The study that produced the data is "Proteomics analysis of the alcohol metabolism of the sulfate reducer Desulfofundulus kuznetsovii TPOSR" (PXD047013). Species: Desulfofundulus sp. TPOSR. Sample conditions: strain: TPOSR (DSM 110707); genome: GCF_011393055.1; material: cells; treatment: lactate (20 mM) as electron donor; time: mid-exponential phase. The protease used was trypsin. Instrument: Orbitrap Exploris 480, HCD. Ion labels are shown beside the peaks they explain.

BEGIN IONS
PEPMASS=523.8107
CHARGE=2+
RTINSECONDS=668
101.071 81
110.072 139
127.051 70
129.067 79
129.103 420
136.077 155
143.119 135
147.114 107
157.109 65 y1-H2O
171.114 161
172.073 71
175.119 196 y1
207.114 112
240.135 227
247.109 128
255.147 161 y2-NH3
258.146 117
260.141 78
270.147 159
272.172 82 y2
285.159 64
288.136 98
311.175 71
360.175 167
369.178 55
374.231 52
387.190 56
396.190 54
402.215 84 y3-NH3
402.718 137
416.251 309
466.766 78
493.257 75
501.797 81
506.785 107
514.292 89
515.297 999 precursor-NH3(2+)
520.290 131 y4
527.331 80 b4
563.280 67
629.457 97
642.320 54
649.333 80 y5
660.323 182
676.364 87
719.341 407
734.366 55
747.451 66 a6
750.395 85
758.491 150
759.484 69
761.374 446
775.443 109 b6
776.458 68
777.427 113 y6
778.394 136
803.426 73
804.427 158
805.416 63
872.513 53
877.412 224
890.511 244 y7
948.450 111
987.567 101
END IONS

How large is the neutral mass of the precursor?
The value is 1045.607 Da, the product of (m/z − 1.00728) and 2.

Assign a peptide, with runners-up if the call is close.
RLKETFPR
Probability correct: 99%
Could also be: none found

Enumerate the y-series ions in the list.
y1, y2, y4, y5, y6 and y7.